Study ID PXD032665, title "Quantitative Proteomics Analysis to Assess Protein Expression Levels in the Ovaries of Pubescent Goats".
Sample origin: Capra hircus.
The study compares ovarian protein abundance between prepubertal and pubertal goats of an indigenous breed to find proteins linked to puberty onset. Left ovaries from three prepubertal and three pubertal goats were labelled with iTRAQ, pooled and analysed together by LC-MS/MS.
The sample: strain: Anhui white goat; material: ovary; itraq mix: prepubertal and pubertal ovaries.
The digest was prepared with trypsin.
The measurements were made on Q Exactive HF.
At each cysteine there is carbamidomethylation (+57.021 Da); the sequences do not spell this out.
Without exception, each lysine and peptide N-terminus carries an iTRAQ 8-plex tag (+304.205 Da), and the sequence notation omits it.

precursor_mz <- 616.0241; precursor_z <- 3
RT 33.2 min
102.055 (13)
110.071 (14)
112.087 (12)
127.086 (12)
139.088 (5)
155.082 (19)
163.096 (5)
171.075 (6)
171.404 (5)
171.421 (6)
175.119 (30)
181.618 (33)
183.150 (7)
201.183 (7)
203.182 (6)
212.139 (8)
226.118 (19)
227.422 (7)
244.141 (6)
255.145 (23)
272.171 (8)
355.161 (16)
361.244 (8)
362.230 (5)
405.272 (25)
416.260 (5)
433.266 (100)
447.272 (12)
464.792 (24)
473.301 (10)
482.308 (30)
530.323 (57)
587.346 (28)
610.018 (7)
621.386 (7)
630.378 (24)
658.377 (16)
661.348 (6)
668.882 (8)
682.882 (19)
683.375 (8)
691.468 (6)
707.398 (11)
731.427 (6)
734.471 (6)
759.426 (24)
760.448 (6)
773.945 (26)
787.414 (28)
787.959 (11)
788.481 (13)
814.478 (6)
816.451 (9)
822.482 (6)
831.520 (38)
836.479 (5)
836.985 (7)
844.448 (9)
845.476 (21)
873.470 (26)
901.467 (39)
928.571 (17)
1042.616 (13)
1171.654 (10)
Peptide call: no peptide assigned